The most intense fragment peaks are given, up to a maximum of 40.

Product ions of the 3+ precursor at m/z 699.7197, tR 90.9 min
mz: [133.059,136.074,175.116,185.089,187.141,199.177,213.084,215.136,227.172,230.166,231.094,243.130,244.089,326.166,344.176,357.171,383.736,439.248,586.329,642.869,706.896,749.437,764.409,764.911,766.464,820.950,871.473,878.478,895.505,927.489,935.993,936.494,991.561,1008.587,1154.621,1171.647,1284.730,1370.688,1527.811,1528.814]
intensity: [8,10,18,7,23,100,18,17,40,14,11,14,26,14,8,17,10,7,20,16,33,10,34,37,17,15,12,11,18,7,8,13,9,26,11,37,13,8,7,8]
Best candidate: LLETIDQLYLEYAK(+229.16)R
Certainty: 99%
Mods: a TMT 6/10/11-plex tag on K14 | Formula: C94[13C]4H158N21[15N]O28 | Monoisotopic mass: 2096.1720 Da | Mass error: -16.6 ppm | Matched intensity: 97% | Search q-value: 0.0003 | Measured neutral mass: 2096.137 Da
Peak annotations:
  136.07 Imm-Y
  175.12 y1
  187.14 int(TI-28)
  199.18 a2
  213.08 int(ET-18)
  215.14 int(TI)
  227.17 b2
  230.17 whole tag
  231.09 int(ET)
  243.13 int(LE)
  244.09 int(DQ)
  326.17 int(LET-18)
  344.18 int(LET)
  357.17 int(IDQ)
  383.74 y4(2+)
  439.25 b4-18
  586.33 y7(2+)
  642.87 y8(2+)
  706.90 y9(2+)
  749.44 y4-17
  764.41 y10(2+)
  764.91 y10(2+) 13C
  766.46 y4
  820.95 y11(2+)
  871.47 y12(2+)
  878.48 y5-17
  895.51 y5
  927.49 y13-17(2+)
  935.99 y13(2+)
  936.49 y13(2+) 13C
  991.56 y6-17
  1008.59 y6
  1154.62 y7-17
  1171.65 y7
  1284.73 y8
  1527.81 y10
  1528.81 y10 13C

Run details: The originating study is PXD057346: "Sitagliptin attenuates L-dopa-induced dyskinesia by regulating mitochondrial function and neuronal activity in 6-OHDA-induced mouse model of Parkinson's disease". Source organism: Mus musculus. The study tests whether sitagliptin, an antidiabetic drug, reduces L-dopa-induced dyskinesia in a mouse model of Parkinson's disease made by unilateral 6-OHDA lesion. Lesioned mice received L-dopa with vehicle or with sitagliptin for 11 days, and striatal proteomes were compared by TMT 11-plex labelling with high-pH fractionation. Conditions of this sample: run type: fraction series; material: striatum; mixed conditions: vehicle + L-dopa and sitagliptin + L-dopa; fraction: fraction 07. Protease: trypsin. MS2 spectra: HCD, acquired on Orbitrap Exploris 240.